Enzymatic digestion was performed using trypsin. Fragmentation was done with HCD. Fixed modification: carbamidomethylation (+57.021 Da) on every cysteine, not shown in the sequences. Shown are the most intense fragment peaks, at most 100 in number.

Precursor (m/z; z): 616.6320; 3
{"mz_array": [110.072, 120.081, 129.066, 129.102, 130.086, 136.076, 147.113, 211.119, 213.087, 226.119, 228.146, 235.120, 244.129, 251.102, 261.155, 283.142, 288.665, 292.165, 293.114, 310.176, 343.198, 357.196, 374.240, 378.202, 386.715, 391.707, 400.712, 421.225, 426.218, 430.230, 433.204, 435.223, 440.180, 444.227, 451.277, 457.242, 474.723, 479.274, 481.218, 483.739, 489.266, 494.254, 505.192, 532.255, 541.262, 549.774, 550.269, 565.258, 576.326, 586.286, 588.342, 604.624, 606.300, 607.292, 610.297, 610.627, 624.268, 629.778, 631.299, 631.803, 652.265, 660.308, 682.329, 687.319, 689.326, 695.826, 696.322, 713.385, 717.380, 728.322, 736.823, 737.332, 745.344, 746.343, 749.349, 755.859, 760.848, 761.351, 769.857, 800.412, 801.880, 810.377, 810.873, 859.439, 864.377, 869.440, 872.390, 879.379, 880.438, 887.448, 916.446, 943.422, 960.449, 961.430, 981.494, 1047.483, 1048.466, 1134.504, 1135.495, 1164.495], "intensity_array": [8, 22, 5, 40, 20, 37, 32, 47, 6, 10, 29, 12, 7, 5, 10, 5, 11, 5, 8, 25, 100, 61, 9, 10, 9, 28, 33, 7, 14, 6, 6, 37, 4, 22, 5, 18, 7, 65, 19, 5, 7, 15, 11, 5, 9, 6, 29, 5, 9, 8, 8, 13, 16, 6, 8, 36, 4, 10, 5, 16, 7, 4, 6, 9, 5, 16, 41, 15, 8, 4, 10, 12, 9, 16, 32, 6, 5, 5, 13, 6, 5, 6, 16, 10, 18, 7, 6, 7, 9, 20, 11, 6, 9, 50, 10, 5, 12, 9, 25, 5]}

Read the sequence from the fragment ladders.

Since the precursor at m/z 616.6320 has charge 3+, its neutral mass is 1846.874 Da.

y series (read from the C-terminus; start 19.018, water plus a proton):
y1 147.113: +128.095 = K
y2 310.176: +163.063 = Y
y3 457.242: +147.066 = F
y4 586.286: +129.044 = E
y5 749.349: +163.063 = Y
y6 864.377: +115.028 = possibly D
y7 961.430: +97.053 = P
y8 1048.466: +87.036 = S
y9 1135.495: +87.029 = S
Remaining mass between the last y ion and MH+: 712.39 = an unassigned stretch

Series: b; read from: N-terminus; start: a proton (1.007):
b2 228.146: +227.139 = perhaps A + R, or L/I + N, or Q + V (order unknown)
b? 479.274: +251.128 = an unassigned stretch
b? 576.326: +97.052 = P
b? 713.385: +137.059 = H
b? 800.412: +87.027 = S
b? 887.448: +87.036 = S

Reading, N- to C-terminus: [227.139 Da][251.128 Da]PHSSP[115.028 Da]YEFYK (unresolved stretches are given as masses).

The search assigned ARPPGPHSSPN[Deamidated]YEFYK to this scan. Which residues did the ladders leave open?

227.139 = AR (calculated 227.138)
251.128 = PPG (calculated 251.127)
115.028 = N[Deamidated] (calculated 115.027)
Whole peptide: calculated 1846.864 Da, measured 1846.874.

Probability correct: 99%
Annotation: 110.07 is immonium H, 120.08 is immonium F, 129.10 is y1-H2O, 130.09 is y1-NH3, 136.08 is immonium Y, 147.11 is y1, 211.12 is b2-NH3, 213.09 is int(PN[Deamidated]), 228.15 is b2, 235.12 is int(PH), 288.67 is b6++, 292.17 is y2-H2O, 293.11 is int(YE), 310.18 is y2, 357.20 is b7++, 391.71 is b8-H2O++, 400.71 is b8++, 435.22 is b9-H2O++, 440.18 is int(YEF), 444.23 is b9++, 451.28 is a5, 457.24 is y3, 479.27 is b5, 481.22 is y7++, 505.19 is int(PN[Deamidated]YE), 541.26 is b11-H2O++, 550.27 is b11++, 576.33 is b6, 586.29 is y4, 610.63 is prec-H2O+++, 631.80 is b12++, 652.27 is int(PN[Deamidated]YEF), 687.32 is b13-H2O++, 696.32 is b13++, 713.39 is b7, 749.35 is y5, 760.85 is b14-H2O++, 761.35 is b14-H2O++ iso1, 769.86 is b14++, 800.41 is b8, 810.87 is y14++, 864.38 is y6, 869.44 is b9-H2O, 887.45 is b9, 943.42 is y7-H2O, 961.43 is y7, 1048.47 is y8, 1135.50 is y9